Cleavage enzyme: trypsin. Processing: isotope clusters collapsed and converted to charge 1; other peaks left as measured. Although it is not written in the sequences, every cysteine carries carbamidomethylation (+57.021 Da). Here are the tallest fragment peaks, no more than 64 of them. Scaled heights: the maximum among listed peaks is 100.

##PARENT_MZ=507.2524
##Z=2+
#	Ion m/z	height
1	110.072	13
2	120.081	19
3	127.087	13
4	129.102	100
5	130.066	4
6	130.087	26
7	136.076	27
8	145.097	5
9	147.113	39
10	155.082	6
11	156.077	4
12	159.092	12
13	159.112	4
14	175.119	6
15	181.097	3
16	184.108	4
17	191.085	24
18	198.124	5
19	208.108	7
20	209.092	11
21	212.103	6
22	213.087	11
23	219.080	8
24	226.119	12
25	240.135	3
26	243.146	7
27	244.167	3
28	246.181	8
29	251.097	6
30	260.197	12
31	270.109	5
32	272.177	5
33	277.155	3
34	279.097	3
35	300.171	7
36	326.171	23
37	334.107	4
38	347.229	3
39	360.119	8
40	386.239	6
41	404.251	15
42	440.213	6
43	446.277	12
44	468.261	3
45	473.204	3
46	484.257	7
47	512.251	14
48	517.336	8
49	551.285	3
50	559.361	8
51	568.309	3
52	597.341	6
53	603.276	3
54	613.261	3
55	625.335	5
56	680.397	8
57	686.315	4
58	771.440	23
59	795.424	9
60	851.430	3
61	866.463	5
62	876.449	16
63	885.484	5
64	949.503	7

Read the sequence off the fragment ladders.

The neutral mass of the precursor (m/z 507.2524, 2+) is 1012.490 Da.

Starting from water plus a proton (19.018), the y series reads from the C-terminus:
y1 147.113: +128.095 = K
y2 246.181: +99.068 = V
y3 347.229: +101.048 = T
y4 404.251: +57.022 = G
y5 517.336: +113.085 = L/I
y6 680.397: +163.061 = Y
y7 795.424: +115.027 = D
y8 866.463: +71.039 = A
Between the last y ion and the whole peptide (MH+): 147.03 = M(+15.99)

b series, read from the N-terminus, beginning at a proton (1.007):
b2 219.080: +218.073 = a gap, perhaps A + M(+15.99), or M + S
b3 334.107: +115.027 = D

So the match is M(ox)ADYLGTVK, and its mass works out to 1012.490 Da. The masses do not tell L from I, so that choice is not read from the ladders.

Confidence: very high, 99%
Identified fragments:
* 129.10 = y1-H2O
* 130.09 = y1-NH3
* 136.08 = imm. Y
* 147.11 = y1
* 155.08 = b2-CH4SO
* 191.09 = a2
* 219.08 = b2
* 246.18 = y2
* 270.11 = b3-CH4SO
* 334.11 = b3
* 347.23 = y3
* 386.24 = y4-H2O
* 404.25 = y4
* 517.34 = y5
* 603.28 = b6-CH4SO
* 680.40 = y6
* 795.42 = y7
* 866.46 = y8